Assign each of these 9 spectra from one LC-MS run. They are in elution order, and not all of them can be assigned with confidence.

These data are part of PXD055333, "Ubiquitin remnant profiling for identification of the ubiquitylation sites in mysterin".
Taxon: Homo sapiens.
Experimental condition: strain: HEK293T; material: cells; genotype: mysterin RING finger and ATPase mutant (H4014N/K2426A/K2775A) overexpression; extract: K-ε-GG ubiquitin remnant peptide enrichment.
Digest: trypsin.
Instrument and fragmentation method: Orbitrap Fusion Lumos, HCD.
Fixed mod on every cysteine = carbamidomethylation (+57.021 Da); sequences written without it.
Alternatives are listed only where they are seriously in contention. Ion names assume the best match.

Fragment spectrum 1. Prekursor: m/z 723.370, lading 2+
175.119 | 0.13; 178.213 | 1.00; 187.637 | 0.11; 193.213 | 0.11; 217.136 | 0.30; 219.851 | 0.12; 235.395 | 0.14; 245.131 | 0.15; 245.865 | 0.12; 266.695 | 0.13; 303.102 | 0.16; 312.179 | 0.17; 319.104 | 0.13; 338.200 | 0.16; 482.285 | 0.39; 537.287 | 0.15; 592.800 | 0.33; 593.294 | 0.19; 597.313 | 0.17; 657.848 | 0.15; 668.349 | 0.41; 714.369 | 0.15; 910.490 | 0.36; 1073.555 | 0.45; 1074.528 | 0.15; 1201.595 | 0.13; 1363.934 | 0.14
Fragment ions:
ion	m/z
y8	1073.56
y6	668.35
y4	482.29
y7	910.49
y9-NH3^2	592.80
a2	217.14
y2	312.18
y5	597.31
y8^2	537.29
y10^2	657.85
b2	245.13
p-H2O^2	714.37
y1	175.12
Rank 1: MLQYK(gg)ADGIHR
How sure: 99%

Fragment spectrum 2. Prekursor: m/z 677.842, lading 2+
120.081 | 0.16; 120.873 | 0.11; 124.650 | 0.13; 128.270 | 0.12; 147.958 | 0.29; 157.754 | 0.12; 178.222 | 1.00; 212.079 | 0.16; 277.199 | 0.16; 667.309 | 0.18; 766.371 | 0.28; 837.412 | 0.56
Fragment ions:
ion	m/z
b7	837.41
y7	766.37
imm(F)	120.08
Rank 1: GAFK(gg)AFTGEGQK
How sure: 60%

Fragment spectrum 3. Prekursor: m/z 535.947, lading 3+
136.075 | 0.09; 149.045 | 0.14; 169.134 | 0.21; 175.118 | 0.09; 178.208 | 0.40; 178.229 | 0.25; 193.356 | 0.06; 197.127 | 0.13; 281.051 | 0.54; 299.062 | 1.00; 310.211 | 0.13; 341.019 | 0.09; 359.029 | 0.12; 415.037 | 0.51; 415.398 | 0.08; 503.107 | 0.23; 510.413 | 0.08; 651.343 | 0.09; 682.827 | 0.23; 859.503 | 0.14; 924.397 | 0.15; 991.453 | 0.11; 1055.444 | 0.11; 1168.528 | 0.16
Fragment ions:
ion	m/z
y10^2	682.83
y8	1168.53
y6	924.40
y7	1055.44
y1	175.12
Rank 1: IKPVLMMNK(gg)M(ox)DR
How sure: 60%
Other possibilities: IKPVLMM(ox)NK(gg)MDR (30%)

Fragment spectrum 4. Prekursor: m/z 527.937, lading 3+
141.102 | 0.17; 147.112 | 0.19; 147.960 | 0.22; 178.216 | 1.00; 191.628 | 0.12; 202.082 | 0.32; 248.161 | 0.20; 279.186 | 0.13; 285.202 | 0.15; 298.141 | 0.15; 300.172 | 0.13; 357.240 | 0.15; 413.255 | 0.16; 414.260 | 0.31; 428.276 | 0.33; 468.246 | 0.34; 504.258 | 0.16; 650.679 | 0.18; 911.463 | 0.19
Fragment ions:
ion	m/z
y4	468.25
y2	248.16
y1	147.11
y7	911.46
a2	141.10
y8-NH3^2	504.26
b3	298.14
Rank 1: APEIM(ox)LNSK(gg)GYTK
How sure: 90%

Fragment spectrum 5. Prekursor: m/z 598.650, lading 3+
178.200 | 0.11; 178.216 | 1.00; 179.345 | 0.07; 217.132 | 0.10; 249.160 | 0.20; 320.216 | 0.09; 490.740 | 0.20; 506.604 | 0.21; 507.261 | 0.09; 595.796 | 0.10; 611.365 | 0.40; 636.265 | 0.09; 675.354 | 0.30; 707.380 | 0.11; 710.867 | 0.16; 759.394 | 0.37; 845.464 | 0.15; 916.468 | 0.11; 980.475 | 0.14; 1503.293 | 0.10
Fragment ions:
ion	m/z
y4	611.37
y12^2	759.39
y10^2	675.35
a2	249.16
y11^2	710.87
y6	845.46
Rank 1: YLPALDEFPHPPK(gg)R
How sure: 90%

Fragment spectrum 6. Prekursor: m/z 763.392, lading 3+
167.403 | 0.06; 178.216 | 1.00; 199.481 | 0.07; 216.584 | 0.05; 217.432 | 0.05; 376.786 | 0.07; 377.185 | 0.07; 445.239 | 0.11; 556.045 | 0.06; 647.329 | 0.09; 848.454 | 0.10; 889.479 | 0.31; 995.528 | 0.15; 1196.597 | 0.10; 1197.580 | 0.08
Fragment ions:
ion	m/z
y8	889.48
b7	995.53
y8^2	445.24
b6	848.45
y11	1196.60
y12^2	647.33
Rank 1: YK(gg)LSLEFPSGYPYNAPTVK
How sure: 60%

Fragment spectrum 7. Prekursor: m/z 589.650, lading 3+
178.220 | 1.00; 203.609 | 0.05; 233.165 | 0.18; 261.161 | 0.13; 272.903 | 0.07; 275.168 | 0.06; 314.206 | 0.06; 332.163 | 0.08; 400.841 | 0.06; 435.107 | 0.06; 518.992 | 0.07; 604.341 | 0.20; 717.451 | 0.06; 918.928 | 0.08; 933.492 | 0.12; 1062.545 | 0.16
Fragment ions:
ion	m/z
y4	604.34
a2	233.17
y8	1062.55
b2	261.16
y7	933.49
int. MSL	332.16
int. SLL	314.21
y2	275.17
Rank 1: LFMSLLEDTLSK(gg)QK
How sure: 90%

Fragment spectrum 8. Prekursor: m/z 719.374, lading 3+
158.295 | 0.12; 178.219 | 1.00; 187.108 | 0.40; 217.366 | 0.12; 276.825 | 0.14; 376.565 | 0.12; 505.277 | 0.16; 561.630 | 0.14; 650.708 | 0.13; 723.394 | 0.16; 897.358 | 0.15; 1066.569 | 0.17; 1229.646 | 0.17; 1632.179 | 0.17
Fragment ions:
ion	m/z
a2	187.11
y8	1066.57
y9	1229.65
y4	505.28
y6	723.39
Rank 1: DVQELLTQYTK(gg)FAQMVK
How sure: 90%

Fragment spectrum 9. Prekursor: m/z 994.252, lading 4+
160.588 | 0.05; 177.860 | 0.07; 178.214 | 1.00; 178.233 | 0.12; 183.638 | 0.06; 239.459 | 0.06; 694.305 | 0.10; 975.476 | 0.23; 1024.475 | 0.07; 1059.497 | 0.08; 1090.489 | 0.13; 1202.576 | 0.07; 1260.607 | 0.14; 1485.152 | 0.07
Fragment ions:
ion	m/z
y9	975.48
y12	1260.61
y10	1090.49
y6	694.31
y19^2	1059.50
Rank 1: LLCSQLQVADFLQNILAQEDTAK(gg)GLDPLASEDTSR
How sure: 60%